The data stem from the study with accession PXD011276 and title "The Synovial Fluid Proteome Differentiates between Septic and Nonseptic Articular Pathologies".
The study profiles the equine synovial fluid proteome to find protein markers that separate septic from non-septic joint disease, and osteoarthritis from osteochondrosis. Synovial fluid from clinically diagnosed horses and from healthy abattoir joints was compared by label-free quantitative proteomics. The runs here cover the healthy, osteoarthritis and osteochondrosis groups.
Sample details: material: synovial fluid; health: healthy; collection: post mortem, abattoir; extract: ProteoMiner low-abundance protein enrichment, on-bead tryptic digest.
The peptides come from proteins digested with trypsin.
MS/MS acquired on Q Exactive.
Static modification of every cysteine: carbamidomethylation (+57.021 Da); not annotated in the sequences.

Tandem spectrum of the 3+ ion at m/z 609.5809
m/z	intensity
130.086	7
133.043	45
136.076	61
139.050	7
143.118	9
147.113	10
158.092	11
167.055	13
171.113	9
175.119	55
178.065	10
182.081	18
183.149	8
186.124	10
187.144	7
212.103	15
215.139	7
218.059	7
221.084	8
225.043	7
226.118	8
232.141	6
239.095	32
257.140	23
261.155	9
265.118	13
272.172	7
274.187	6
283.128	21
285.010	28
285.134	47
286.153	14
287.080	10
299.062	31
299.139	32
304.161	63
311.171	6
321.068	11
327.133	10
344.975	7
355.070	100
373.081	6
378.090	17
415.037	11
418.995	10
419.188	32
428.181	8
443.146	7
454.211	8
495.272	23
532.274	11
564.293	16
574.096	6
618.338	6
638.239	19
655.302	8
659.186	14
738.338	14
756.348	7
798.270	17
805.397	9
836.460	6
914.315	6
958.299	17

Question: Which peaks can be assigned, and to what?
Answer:
y_1 +K: 147.113
y_2 +N: 261.155
y_5 +GCC: 638.239
y_6 +C: 798.270
y_7 +C: 958.299
b_2 +HF: 285.134
b_4 +PI: 495.272
b_5 +C: 655.302
b_6 +T: 756.348
y_1-17: 130.086
b_6-18: 738.338
a_2: 257.140
C(cam) immonium: 133.043

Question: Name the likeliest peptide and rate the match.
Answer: HFPICTLCCGCCNK - 0.99

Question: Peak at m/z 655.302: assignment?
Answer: What appears at m/z 655.302 is b_5, namely the first 5 residues (HFPIC), charge 1+.

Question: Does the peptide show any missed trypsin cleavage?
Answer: It has none.

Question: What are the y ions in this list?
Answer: y1, y2, y5, y6 and y7.

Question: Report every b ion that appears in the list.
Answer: b2, b4, b5 and b6.